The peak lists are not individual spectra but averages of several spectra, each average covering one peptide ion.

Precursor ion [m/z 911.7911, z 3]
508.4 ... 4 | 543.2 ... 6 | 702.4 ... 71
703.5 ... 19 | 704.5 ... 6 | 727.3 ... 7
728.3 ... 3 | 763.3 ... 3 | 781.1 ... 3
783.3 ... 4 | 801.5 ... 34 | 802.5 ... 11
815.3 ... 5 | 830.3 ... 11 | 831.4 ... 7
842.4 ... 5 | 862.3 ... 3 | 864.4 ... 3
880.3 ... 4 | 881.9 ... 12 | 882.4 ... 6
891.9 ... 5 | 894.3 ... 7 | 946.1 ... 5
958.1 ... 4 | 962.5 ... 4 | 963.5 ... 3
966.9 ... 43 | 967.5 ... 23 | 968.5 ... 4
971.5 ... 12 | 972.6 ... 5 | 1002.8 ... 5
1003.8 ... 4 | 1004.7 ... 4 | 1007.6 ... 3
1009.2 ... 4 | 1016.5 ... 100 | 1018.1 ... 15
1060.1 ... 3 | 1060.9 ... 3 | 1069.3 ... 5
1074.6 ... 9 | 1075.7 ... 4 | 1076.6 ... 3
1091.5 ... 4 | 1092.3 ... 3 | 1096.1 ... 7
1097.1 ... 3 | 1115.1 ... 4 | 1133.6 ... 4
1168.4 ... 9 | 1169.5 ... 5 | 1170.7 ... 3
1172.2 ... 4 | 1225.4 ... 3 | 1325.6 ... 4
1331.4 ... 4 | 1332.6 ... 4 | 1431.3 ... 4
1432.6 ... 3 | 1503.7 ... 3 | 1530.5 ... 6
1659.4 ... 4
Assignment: GEADAVALDGGLVYTAGVCGLVPVMAER (confidence 0.90)
Chemical formula: C118H193N31O39S2
Explained intensity: 65%
Protein match: Ovotransferrin (P02789)
Residues whose order the peaks leave open: G1-V6, A7-L8, G10-V13, Y14-T15, G20-L21, P23-R28
Marked peaks: y(6) at 702.4, y(7) at 801.5, y(9) at 971.5, y(10) at 1074.6, y(22) 2+ at 1096.1, b(6) at 543.2, b(8) at 727.3, b(9) at 842.4, b(13) at 1168.4, b(15) at 1432.6, b(16) at 1503.7, b(17) 2+ at 781.1, b(18) 2+ at 830.3, b(19) 2+ at 881.9, b(21) 2+ at 966.9, b(22) 2+ at 1016.5, y(6) 13C at 703.5, b(8) 13C at 728.3, y(7) 13C at 802.5, y(9) 13C at 972.6, y(10) 13C at 1075.7, b(13) 13C at 1169.5

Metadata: Species sampled: Gallus gallus. Spectra were acquired by CID fragmentation. Expect fragment mass errors of up to 0.5 m/z.